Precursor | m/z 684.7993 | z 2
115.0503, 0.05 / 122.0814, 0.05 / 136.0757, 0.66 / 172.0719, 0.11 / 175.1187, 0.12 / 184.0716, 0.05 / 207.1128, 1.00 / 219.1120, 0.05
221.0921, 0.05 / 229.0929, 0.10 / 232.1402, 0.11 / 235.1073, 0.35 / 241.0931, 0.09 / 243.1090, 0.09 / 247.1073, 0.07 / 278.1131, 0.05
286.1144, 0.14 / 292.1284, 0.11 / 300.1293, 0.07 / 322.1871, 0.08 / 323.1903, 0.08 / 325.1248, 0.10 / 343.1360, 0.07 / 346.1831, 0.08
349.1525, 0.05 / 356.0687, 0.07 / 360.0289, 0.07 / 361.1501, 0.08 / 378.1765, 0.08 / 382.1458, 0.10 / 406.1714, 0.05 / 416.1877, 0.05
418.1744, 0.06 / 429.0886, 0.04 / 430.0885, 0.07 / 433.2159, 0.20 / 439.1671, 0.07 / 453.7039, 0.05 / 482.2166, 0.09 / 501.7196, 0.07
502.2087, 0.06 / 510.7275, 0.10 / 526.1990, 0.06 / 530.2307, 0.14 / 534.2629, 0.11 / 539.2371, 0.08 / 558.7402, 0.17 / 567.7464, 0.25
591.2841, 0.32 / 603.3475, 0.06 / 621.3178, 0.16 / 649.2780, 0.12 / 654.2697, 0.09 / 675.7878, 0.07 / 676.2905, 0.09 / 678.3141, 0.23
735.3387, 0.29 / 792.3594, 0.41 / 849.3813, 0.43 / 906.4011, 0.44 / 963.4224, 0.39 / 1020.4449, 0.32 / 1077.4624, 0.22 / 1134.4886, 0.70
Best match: AYGGGGGGGGSGTSNGR
Probability correct: 99%
Explained intensity: 82% | Bond coverage: 16 of 16 | Order not fixed by the main ion series: none
Identified fragments: {"a2+": 207.1128, "y15+": 1134.4886, "imm Y": 136.0757, "y11+": 906.4011, "y10+": 849.3813, "y9+": 792.3594, "y12+": 963.4224, "b2+": 235.1073, "y6+": 591.2841, "y13+": 1020.4449, "y8+": 735.3387, "y15++": 567.7464, "y7+": 678.3141, "y14+": 1077.4624, "y4+": 433.2159, "y15-H2O++": 558.7402, "y14-H2O++": 530.2307, "y1+": 175.1187, "y16++": 649.2780, "internal NG": 172.0719, "b3+": 292.1284, "y2+": 232.1402, "y5+": 534.2629, "internal GGGG": 229.0929, "y13++": 510.7275, "y12++": 482.2166, "p-NH3++": 676.2905, "a5+": 378.1765, "y3+": 346.1831, "y14++": 539.2371, "p-H2O++": 675.7878, "y13-H2O++": 501.7196, "b7-H2O+": 502.2087, "b4+": 349.1525, "b5+": 406.1714, "internal GG": 115.0503, "internal YGG": 278.1131, "internal YG": 221.0921, "y4-NH3+": 416.1877, "y11++": 453.7039}

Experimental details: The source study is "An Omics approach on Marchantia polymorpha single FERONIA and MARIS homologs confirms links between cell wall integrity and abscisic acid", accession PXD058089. Organism of origin: Marchantia polymorpha. Digestion was done with trypsin. Note that the data were acquired on Q Exactive Plus with HCD fragmentation.